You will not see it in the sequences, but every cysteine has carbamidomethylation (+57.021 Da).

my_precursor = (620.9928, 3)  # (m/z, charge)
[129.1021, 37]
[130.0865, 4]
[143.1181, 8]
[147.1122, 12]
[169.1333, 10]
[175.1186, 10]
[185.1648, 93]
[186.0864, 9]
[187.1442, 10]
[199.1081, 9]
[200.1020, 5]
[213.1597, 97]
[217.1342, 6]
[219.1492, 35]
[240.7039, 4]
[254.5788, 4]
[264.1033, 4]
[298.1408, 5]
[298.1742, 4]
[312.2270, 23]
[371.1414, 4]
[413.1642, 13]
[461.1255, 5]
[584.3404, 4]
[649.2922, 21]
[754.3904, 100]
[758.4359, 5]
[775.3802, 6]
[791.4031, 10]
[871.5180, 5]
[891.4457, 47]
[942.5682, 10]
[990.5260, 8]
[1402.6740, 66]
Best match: LVVFPEGEVHPFYATR
Reliability: probable, 90%
Not ruled out: n/a
Calculated mass: 1859.9570 Da
Error: -0.2 ppm
Cleavages seen: 7 of 15
Protein match: tRNA-guanine(15) transglycosylase (tgtA, A0A060HIV8)
Protein positions: 394-409
Taxon: Nitrososphaera viennensis
Matched peaks:
y1	175.1186
a2	185.1648
b2	213.1597
b3	312.2270
internal PEGE	413.1642
internal PEGEVH	649.2922
y6	754.3904
y13 2+	775.3802
y7	891.4457
y8	990.5260
y12	1402.6740

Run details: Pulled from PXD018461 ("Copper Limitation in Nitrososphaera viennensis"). Sampled organism(s): Nitrososphaera viennensis EN76. The sample: strain: EN76; material: cells; treatment: copper limitation (TETA chelator); time: 13 days; extract: TRIzol protein extract. The proteins underwent trypsin digestion. Data were collected on Q Exactive Plus. Fragments with a clear isotope pattern were recalculated as singly charged ions.